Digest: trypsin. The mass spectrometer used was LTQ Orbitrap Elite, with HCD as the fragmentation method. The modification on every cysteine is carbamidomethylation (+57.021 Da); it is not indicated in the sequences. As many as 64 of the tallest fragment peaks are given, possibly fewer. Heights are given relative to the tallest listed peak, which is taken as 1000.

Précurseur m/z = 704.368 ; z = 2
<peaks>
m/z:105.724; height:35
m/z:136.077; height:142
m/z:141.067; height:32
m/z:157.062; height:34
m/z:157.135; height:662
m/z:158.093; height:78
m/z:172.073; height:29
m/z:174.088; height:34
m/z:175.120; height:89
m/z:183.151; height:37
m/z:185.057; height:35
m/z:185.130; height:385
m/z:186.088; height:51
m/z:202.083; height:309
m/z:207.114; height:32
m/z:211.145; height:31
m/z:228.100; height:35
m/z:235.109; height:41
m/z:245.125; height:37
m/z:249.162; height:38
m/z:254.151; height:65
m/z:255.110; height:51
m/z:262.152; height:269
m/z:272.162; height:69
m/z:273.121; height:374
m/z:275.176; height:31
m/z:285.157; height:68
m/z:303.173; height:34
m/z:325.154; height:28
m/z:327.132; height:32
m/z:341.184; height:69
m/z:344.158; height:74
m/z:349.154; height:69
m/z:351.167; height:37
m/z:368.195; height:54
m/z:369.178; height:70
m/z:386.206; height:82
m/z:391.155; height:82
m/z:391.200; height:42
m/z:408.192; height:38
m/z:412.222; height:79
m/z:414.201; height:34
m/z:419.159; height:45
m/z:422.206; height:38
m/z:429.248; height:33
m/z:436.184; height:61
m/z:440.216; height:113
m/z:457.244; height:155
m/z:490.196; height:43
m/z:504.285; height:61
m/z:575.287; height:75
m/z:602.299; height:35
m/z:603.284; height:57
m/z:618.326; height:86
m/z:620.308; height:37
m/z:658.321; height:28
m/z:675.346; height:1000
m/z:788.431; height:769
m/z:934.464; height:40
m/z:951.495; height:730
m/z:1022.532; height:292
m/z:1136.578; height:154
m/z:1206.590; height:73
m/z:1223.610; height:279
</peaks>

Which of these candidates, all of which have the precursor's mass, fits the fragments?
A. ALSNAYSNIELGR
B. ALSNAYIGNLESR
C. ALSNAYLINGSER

B, sequence ALSNAYIGNLESR. Ion matches (b and y): 12 for A, 16 for B and 13 for C.

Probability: 0.99
Fragment matches: [(175.120, "y1 +R"), (262.152, "y2 +S"), (391.200, "y3 +E"), (504.285, "y4 +L"), (618.326, "y5 +N"), (675.346, "y6 +G"), (788.431, "y7 +I"), (951.495, "y8 +Y"), (1022.532, "y9 +A"), (1136.578, "y10 +N"), (1223.610, "y11 +S"), (185.130, "b2 +AL"), (272.162, "b3 +S"), (386.206, "b4 +N"), (457.244, "b5 +A"), (620.308, "b6 +Y"), (158.093, "y1-NH3"), (245.125, "y2-NH3"), (658.321, "y6-NH3"), (934.464, "y8-NH3"), (1206.590, "y11-NH3"), (254.151, "b3-H2O"), (368.195, "b4-H2O"), (369.178, "b4-NH3"), (440.216, "b5-NH3"), (602.299, "b6-H2O"), (603.284, "b6-NH3"), (157.135, "a2"), (429.248, "a5"), (172.073, "internal GN"), (174.088, "internal SN-CO"), (186.088, "internal NA"), (202.083, "internal SN"), (207.114, "internal AY-CO"), (235.109, "internal AY"), (255.110, "internal SNA-H2O"), (273.121, "internal SNA"), (285.157, "internal IGN"), (349.154, "internal NAY"), (414.201, "internal GNLE"), (436.184, "internal SNAY"), (136.077, "imm. Y")]